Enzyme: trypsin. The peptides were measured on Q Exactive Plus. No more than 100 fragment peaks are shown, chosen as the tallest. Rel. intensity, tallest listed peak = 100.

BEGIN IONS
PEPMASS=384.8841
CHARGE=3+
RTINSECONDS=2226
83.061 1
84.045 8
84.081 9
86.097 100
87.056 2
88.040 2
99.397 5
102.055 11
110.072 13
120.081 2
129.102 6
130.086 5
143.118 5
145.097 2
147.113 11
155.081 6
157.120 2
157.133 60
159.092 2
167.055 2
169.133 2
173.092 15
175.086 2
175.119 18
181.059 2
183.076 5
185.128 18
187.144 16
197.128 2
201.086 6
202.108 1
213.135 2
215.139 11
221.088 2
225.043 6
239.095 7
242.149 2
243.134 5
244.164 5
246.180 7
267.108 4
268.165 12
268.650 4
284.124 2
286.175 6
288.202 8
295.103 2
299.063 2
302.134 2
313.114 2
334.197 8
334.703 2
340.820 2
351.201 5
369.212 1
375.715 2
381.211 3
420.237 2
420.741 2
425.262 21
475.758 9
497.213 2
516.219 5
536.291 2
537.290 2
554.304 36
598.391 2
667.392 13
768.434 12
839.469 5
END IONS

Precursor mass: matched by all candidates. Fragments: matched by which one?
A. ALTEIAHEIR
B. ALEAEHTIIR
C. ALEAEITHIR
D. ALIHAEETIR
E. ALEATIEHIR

E fits best. In terms of matched b and y ions, the counts are 5 for A, 6 for B, 8 for C, 3 for D and 11 for E.

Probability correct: 99%
Peak labels: y1 175.119 | y2 288.202 | y3 425.262 | y3^2+ 213.135 | y4 554.304 | y5 667.392 | y5^2+ 334.197 | y6 768.434 | y7 839.469 | y7^2+ 420.237 | b2 185.128 | y4-H2O 536.291 | y4-H2O^2+ 268.650 | y6-H2O^2+ 375.715 | y8-H2O^2+ 475.758 | a2 157.133 | a3 286.175 | internal AT-CO 145.097 | internal AT-H2O 155.081 | internal AT 173.092 | internal EA-H2O 183.076 | internal TI-CO 187.144 | internal TI-H2O 197.128 | internal EA 201.086 | internal TI 215.139 | internal LE 243.134 | internal EH 267.108 | internal EAT-H2O 284.124 | internal EAT 302.134 | imm(E-H2O) 84.045 | imm(L/I) 86.097 | imm(E) 102.055 | imm(H) 110.072